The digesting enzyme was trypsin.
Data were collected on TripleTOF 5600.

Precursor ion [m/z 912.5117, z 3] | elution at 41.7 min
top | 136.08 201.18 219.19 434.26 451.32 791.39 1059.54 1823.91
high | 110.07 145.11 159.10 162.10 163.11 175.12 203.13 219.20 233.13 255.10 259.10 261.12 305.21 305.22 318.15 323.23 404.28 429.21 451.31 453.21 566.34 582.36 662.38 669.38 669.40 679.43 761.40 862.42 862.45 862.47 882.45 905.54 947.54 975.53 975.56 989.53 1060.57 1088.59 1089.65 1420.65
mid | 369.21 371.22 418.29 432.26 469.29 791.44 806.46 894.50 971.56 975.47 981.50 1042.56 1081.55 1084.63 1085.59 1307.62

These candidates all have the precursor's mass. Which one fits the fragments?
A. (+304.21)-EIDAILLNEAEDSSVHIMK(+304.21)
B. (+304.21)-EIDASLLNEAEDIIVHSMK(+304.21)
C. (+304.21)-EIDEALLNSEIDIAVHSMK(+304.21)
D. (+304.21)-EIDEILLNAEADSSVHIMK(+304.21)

C. Matched b and y ions stand at 4 for A, 7 for B, 9 for C and 4 for D.

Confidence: 99%
Assignments: y1 (451.32), b1 (434.26), b3 (662.38), y3 (669.38), b5 (862.45), b6 (975.53), a6 (947.54), y2 (582.36), y7 (1089.65), y4 (806.46)